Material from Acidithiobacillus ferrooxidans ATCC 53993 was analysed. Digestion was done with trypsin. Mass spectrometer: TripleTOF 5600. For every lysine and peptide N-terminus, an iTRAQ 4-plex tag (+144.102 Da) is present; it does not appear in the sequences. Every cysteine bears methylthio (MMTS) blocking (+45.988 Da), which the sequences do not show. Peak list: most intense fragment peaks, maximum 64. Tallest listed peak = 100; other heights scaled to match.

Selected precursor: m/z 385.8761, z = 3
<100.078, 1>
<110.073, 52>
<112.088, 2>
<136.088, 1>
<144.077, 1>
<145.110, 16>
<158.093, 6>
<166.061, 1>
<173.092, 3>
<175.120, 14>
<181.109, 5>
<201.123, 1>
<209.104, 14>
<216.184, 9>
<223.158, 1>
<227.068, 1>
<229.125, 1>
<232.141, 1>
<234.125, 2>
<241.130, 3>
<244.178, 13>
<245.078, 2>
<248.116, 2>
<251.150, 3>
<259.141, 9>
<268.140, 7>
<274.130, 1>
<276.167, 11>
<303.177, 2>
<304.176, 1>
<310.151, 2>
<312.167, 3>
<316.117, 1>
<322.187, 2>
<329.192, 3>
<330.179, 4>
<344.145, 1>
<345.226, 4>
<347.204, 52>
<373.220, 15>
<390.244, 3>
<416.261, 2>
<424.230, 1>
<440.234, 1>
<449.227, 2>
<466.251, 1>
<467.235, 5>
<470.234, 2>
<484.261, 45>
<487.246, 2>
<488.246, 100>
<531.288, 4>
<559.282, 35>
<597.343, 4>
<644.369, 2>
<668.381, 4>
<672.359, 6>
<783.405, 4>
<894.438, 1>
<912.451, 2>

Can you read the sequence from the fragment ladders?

Precursor: m/z 385.8761; charge: 3+; neutral mass: 1154.606 Da.

y ions read from the C-terminal end; the starting point is water plus a proton (19.018):
y1 175.120: +156.102 = R
y2 276.167: +101.047 = T
y3 347.204: +71.037 = A
y4 484.261: +137.057 = H
y5 597.343: +113.082 = L/I
y6 668.381: +71.038 = A
y7 783.405: +115.024 = D
y8 912.451: +129.046 = E
From the last y ion up to MH+: 243.16 = V with the terminal +144.10

b fragments, read from the N-terminus, starting with one proton (1.007):
b1 244.178: +243.171 = V with the terminal +144.10
b2 373.220: +129.042 = E
b3 488.246: +115.026 = D
b4 559.282: +71.036 = A
b5 672.359: +113.077 = L/I

The peptide that matches is VEDALHATR, with a calculated mass of 1154.617 Da. These steps cannot tell L from I.

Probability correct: 99%
Explained peaks:
110.073,immonium H
112.088,immonium R-17
145.110,intact tag
158.093,y1-17
173.092,internal-AT
175.120,y1
181.109,internal-HA-28
209.104,internal-HA
216.184,a1
227.068,internal-ED-18
234.125,y4-17^2
244.178,b1
245.078,internal-ED
251.150,internal-LH
259.141,y2-17
276.167,y2
310.151,internal-HAT
322.187,internal-ALH
329.192,y3-18
330.179,y3-17
345.226,a2
347.204,y3
373.220,b2
466.251,y4-18
467.235,y4-17
470.234,b3-18
484.261,y4
488.246,b3
531.288,a4
559.282,b4
597.343,y5
644.369,a5
668.381,y6
672.359,b5
783.405,y7
894.438,y8-18
912.451,y8